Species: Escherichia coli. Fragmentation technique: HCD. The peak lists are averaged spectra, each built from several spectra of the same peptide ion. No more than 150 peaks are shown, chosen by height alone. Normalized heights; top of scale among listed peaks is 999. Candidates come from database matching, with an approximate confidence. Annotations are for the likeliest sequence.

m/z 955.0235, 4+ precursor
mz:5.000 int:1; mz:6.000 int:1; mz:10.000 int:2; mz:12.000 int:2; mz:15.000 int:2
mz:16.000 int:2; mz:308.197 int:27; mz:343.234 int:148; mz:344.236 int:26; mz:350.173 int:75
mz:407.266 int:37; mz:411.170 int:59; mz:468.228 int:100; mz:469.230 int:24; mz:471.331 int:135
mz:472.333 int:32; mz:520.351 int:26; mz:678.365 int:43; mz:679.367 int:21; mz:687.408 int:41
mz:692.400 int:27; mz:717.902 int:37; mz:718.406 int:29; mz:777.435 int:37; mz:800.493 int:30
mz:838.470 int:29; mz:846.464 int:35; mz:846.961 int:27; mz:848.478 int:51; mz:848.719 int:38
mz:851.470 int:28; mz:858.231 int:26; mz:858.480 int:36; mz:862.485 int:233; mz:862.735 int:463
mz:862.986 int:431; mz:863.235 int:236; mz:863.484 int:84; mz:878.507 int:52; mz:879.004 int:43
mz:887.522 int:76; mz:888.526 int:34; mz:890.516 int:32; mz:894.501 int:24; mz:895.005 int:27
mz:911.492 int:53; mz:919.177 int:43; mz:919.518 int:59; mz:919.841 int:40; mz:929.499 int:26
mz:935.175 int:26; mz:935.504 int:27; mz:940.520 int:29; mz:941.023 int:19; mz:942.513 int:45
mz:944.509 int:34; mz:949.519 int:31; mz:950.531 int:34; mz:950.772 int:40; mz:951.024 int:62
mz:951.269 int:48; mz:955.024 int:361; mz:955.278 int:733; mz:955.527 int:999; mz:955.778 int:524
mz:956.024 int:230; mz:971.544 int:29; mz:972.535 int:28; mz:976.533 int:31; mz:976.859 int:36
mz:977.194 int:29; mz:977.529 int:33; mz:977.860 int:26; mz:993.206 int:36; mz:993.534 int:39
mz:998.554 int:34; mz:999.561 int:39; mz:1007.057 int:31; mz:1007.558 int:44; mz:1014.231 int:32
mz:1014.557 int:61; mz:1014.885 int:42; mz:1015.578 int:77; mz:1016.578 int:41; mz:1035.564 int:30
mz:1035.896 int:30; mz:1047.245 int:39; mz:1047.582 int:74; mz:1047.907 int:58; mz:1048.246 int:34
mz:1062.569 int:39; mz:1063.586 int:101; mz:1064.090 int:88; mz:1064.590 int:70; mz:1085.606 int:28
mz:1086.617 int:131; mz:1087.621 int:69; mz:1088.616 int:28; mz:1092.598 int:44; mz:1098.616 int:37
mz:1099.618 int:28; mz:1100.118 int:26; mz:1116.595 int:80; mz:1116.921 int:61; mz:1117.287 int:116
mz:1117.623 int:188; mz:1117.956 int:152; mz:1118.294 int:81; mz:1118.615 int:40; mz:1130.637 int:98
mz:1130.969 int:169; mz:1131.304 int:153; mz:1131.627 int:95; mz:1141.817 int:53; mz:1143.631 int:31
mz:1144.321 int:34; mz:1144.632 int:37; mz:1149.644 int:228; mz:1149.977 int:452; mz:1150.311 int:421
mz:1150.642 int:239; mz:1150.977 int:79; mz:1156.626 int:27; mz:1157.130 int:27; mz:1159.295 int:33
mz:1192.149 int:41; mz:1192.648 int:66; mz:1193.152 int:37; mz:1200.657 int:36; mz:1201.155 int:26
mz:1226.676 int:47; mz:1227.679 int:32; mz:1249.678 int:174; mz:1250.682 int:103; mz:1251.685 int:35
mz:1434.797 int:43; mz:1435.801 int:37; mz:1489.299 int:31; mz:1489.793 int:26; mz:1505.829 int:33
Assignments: y11 = 1143.631, y13 +KY = 1434.797, y13(2+) = 717.902, y14 +A = 1505.829, y15(2+) +W = 846.464, y25(3+) = 919.177, y27(3+) +GD = 976.533, y28(3+) +I = 1014.231, y29(3+) +V = 1047.245, y31(3+) +PI = 1117.287, y32(3+) +P = 1149.644, y32(4+) = 862.485, y33(4+) +K = 894.501, b4 = 468.228, b6 +PI = 678.365, b7 +V = 777.435, b8 +I = 890.516, b10 +GD = 1062.569, b18(2+) = 949.519, b20(2+) +VE = 1063.586, b21(2+) +W = 1156.626, b22(2+) +A = 1192.149, b18-H2O(2+) = 940.520, precursor-H2O(4+) = 950.531, precursor-NH3(4+) = 950.772, precursor(4+) = 955.024, PPI internal = 308.197, PPIV internal = 407.266, PPIVI internal = 520.351, b4 isotope = 469.230, b6 isotope = 679.367, y13(2+) isotope = 718.406, y15(2+) isotope = 846.961, y32(4+) isotope = 862.735, y32(4+) 2nd isotope = 862.986, y32(4+) 3rd isotope = 863.235, y25(3+) isotope = 919.518, y25(3+) 2nd isotope = 919.841, b18-H2O(2+) isotope = 941.023, precursor-NH3(4+) isotope = 951.024, precursor-NH3(4+) 2nd isotope = 951.269, precursor(4+) isotope = 955.278, precursor(4+) 2nd isotope = 955.527, precursor(4+) 3rd isotope = 955.778, y27(3+) isotope = 976.859, y27(3+) 2nd isotope = 977.194, y27(3+) 3rd isotope = 977.529, y28(3+) isotope = 1014.557, y28(3+) 2nd isotope = 1014.885, y29(3+) isotope = 1047.582, y29(3+) 2nd isotope = 1047.907, y29(3+) 3rd isotope = 1048.246, b20(2+) isotope = 1064.090, b20(2+) 2nd isotope = 1064.590, y31(3+) isotope = 1117.623, y31(3+) 2nd isotope = 1117.956, y31(3+) 3rd isotope = 1118.294, y11 isotope = 1144.632, y32(3+) isotope = 1149.977, y32(3+) 2nd isotope = 1150.311, y32(3+) 3rd isotope = 1150.642, b21(2+) isotope = 1157.130, b22(2+) isotope = 1192.648, b22(2+) 2nd isotope = 1193.152, y13 isotope = 1435.801
Match: C(+39.99)VKPPIVIGDISRPAPITVEWAKYAQSLTDKPVKG
Estimated confidence: 90%
Calculated mass: 3816.0648 Da
Matched intensity: 67%
Backbone bonds with an ion: 12 of 34
Stretches of unproven order: C1-V2, P5-I6, G9-D10, I11-T18, V19-E20, K23-Y24, A25-G35